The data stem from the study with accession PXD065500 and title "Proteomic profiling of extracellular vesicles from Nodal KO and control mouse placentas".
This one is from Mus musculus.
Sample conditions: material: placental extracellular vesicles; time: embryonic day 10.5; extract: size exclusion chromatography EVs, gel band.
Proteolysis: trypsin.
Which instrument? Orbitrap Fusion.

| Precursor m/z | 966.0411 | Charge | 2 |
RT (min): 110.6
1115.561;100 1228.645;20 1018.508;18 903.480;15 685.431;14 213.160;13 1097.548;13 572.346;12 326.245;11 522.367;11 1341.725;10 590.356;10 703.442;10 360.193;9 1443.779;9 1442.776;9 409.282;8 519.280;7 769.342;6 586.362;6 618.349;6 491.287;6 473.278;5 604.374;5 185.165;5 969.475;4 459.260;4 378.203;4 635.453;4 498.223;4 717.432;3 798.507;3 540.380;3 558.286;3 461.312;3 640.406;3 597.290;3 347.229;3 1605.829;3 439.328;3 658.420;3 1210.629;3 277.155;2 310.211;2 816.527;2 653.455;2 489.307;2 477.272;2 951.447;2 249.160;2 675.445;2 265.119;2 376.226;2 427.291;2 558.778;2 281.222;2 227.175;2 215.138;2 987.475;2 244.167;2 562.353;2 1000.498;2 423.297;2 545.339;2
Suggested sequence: LVLYTILPNGEVVGDTVK selected as M+1
Estimated probability: 90%
Next best: none found
PTMs: none
Molecular formula: C89H148N20O27
Observed mass: 1930.068 Da (M+1 peak)
Fragment annotation: 347.229 y3 | 519.280 y5 | 618.349 y6 | 903.480 y9 | 213.160 b2 | 326.245 b3 | 489.307 b4 | 590.356 b5 | 703.442 b6 | 816.527 b7 | 1000.498 y10-NH3 | 1097.548 y11-NH3 | 1210.629 y12-NH3 | 572.346 b5-H2O | 685.431 b6-H2O | 798.507 b7-H2O | 185.165 a2 | 461.312 a4 | 562.353 a5 | 675.445 a6 | 360.193 int LYT-H2O | 376.226 int VLY | 378.203 int LYT | 477.272 int VLYT | 491.287 int LYTI